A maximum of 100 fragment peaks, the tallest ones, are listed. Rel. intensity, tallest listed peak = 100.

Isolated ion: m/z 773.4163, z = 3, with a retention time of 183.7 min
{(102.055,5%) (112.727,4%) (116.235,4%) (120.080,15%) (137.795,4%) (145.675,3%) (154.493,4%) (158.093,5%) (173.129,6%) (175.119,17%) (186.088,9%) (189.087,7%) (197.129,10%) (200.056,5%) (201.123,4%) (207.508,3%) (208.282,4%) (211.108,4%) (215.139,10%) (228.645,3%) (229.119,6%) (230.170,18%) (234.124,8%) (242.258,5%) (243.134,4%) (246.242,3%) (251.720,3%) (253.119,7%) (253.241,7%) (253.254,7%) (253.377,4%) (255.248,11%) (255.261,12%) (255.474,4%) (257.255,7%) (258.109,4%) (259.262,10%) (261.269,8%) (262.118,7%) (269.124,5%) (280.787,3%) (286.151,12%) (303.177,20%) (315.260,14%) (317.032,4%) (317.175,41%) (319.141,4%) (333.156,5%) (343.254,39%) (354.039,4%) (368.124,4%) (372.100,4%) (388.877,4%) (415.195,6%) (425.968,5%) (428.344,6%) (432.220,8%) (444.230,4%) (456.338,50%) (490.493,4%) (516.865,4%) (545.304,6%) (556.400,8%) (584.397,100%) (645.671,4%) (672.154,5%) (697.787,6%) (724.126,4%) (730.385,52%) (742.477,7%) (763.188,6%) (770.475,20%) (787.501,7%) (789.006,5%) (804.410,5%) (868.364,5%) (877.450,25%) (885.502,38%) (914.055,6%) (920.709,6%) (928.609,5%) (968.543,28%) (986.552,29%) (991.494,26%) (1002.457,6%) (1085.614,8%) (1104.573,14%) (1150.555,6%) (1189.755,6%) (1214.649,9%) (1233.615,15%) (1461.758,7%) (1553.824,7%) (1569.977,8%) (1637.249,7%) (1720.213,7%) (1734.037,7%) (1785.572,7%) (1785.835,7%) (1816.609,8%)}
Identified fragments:
| m/z | ion |
|---|---|
| 102.055 | immonium E |
| 120.080 | immonium F |
| 158.093 | y1-NH3 |
| 173.129 | internal TV-CO |
| 175.119 | y1 |
| 186.088 | internal GQ |
| 201.123 | internal TV |
| 211.108 | internal VE-H2O |
| 215.139 | internal EI-CO |
| 229.119 | internal VE |
| 230.170 | whole tag |
| 234.124 | internal NF-CO |
| 243.134 | internal EI |
| 258.109 | internal EQ |
| 262.118 | internal NF |
| 286.151 | y2-NH3 |
| 303.177 | y2 |
| 315.260 | a1 |
| 319.141 | internal NFG |
| 333.156 | internal FGQ |
| 343.254 | b1 |
| 415.195 | y3-NH3 |
| 428.344 | a2 |
| 432.220 | y3 |
| 456.338 | b2 |
| 545.304 | y4 |
| 556.400 | a3 |
| 584.397 | b3 |
| 730.385 | y6 |
| 742.477 | a4 |
| 770.475 | b4 |
| 877.450 | y7 |
| 885.502 | b5 |
| 968.543 | b6-H2O |
| 986.552 | b6 |
| 991.494 | y8 |
| 1085.614 | b7 |
| 1104.573 | y9 |
| 1233.615 | y10 |
Proposed sequence: (+229.16)-LIQWN(+0.98)TVEINFGQLEQR 0.99
Modifications: a TMT 6/10/11-plex tag on the N-terminus and deamidation on N5; Formula: C102[13C]4H165N26[15N]O31; Monoisotopic mass: 2317.2269 Da; Error: +0.1 ppm; Cleavages seen: 15 of 16; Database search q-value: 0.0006; Protein match: Uncharacterized protein (MGAL_10B060635, A0A8B6GB76); Location: 119-135; Organism: Mytilus galloprovincialis; Measured neutral mass: 2317.227 Da; Residues the ladder does not order: G12-Q13

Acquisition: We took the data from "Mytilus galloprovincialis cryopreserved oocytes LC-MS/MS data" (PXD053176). Taxonomy: Mytilus galloprovincialis. Experimental condition: material: oocytes; multiplexed conditions: seawater control, DMSO 1.5 M, ethylene glycol 1.5 M, each cryoprotectant with flash freezing or monitored slow freezing; fraction: 5. Cleavage enzyme: trypsin. Spectrometer: LTQ Orbitrap Elite.